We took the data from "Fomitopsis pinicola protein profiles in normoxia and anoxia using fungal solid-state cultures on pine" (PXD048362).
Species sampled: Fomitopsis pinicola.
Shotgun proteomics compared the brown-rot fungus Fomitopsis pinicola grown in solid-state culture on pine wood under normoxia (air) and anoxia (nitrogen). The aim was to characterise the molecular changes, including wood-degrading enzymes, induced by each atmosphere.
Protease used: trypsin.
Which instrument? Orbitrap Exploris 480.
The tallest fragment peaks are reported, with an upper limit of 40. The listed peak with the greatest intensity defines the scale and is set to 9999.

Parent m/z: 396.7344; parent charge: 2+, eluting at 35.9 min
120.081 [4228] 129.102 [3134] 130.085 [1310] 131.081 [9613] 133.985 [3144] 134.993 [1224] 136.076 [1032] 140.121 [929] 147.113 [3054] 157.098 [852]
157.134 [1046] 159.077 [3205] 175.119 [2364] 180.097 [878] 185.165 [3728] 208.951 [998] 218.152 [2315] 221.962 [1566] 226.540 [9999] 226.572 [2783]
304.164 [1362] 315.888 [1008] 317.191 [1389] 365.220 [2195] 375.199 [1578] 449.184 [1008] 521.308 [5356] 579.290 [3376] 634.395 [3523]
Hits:
1. SAIGVFAK (99%)
Chemical formula: C37H61N9O10
Precursor mass error: +0.1 ppm
Share of listed intensity explained: 51%
Bond coverage: 5 of 7
Precursor neutral mass: 791.454 Da
Residues whose order the peaks leave open: S1-A2, G4-V5
Fragment matches:
147.113: y1
218.152: y2
365.220: y3
521.308: y5
634.395: y6
159.077: b2
129.102: y1-H2O
130.085: y1-NH3
131.081: a2
157.098: int. GV
304.164: int. GVF
120.081: immonium F